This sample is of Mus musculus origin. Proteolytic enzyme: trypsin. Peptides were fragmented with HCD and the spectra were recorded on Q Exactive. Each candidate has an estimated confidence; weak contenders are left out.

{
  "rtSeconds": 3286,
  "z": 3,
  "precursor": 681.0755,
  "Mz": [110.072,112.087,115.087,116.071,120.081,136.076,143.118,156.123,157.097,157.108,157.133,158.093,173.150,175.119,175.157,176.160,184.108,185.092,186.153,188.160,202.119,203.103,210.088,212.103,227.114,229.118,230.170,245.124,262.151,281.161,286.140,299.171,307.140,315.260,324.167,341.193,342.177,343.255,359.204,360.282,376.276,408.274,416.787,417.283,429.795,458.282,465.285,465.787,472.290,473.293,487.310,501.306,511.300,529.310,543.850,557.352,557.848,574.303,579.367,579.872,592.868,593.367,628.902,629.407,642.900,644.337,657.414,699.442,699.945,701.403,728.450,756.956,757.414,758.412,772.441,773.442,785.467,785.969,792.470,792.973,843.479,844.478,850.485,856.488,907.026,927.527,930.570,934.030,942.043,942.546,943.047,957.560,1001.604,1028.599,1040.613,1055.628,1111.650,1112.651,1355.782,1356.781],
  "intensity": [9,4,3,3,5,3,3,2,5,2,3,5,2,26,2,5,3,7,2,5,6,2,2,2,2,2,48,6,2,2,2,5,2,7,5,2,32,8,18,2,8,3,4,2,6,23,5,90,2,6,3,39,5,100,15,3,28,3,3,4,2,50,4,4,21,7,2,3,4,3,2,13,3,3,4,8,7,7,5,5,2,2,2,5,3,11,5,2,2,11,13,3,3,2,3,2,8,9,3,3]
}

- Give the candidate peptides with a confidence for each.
  * [TMT6plex]-LDK[TMT6plex]DAIAVLDGIPSR, confident, 99%

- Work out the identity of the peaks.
  175.12 y1+; 262.15 y2+; 359.20 y3+; 472.29 y4+; 529.31 y5+; 644.34 y6+; 757.41 y7+; 856.49 y8+; 927.53 y9+; 1040.61 y10+; 1111.65 y11+; 792.47 y13++; 343.26 b1+; 458.28 b2+; 408.27 b3++; 930.57 b4+; 465.79 b4++; 1001.60 b5+; 501.31 b5++; 557.85 b6++; 593.37 b7++; 642.90 b8++; 699.44 b9++; 756.96 b10++; 785.47 b11++; 157.11 y1-H2O+; 158.09 y1-NH3+; 245.12 y2-NH3+; 341.19 y3-H2O+; 342.18 y3-NH3+; 511.30 y5-H2O+; 315.26 a1+; 157.10 PS-CO internal; 185.09 PS internal; 229.12 LD internal; 286.14 LDG internal; 473.29 DK[TMT6plex] internal; 657.41 K[TMT6plex]DAI internal; 112.09 immonium R-NH3; 230.17 tag ion; 699.95 b9++ M+1; 785.97 b11++ M+1; 792.97 y13++ M+1; 1112.65 y11+ M+1